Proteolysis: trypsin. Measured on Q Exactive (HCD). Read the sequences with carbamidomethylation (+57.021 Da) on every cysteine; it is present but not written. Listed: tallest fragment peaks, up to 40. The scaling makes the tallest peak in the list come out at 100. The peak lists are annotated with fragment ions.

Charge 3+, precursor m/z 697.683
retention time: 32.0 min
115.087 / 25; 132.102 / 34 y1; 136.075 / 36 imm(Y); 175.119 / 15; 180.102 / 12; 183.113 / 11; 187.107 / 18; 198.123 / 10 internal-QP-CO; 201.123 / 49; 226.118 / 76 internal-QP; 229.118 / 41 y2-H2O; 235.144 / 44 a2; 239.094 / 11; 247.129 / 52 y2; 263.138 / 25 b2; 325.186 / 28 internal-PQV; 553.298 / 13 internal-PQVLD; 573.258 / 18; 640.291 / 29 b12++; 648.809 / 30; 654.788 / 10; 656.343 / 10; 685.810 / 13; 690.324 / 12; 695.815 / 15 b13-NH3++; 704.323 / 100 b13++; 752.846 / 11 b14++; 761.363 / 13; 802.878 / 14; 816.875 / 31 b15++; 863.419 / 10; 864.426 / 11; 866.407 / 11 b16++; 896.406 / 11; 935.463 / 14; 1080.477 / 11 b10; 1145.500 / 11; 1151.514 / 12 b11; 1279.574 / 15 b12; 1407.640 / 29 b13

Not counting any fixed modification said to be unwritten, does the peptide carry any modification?
Negative.

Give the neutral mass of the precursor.
2090.027 Da, which is the difference m/z − 1.00728 multiplied by 3.

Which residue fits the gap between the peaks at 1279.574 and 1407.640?
A difference of 128.066 is observed; it matches glutamine (Q), residue mass 128.059.

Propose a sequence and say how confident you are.
VYAGTEHNHAAQQPQVLDI
Probability correct: 0.99

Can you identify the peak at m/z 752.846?
At m/z 752.846: b14++, corresponding to the first 14 residues (VYAGTEHNHAAQQP), charge 2+.